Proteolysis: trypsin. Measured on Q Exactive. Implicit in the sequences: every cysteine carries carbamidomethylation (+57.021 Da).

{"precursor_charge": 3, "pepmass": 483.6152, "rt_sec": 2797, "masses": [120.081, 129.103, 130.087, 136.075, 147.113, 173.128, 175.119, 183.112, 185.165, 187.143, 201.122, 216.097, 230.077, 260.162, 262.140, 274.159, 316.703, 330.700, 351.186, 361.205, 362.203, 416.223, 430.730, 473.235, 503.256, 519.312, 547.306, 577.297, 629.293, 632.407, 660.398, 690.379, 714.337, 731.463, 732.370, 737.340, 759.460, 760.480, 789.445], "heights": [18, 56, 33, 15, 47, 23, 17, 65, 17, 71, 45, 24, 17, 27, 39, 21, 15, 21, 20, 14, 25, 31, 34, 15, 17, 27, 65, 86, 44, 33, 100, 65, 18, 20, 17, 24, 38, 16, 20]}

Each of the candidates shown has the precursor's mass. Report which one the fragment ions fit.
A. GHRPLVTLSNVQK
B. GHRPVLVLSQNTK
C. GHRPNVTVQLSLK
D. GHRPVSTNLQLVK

B. The b and y ions that match come to 5 for A, 11 for B, 2 for C and 4 for D.

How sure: 0.99
Labelled peaks:
129.103,y1-H2O
130.087,y1-NH3
147.113,y1
173.128,int(LS-CO)
183.112,int(LS-H2O)
201.122,int(LS)
216.097,int(SQ)
274.159,b5++
330.700,b6++
351.186,b3
362.203,y3
473.235,y4-NH3
519.312,a5
547.306,b5
577.297,y5
660.398,b6
690.379,y6
731.463,a7
759.460,b7
789.445,y7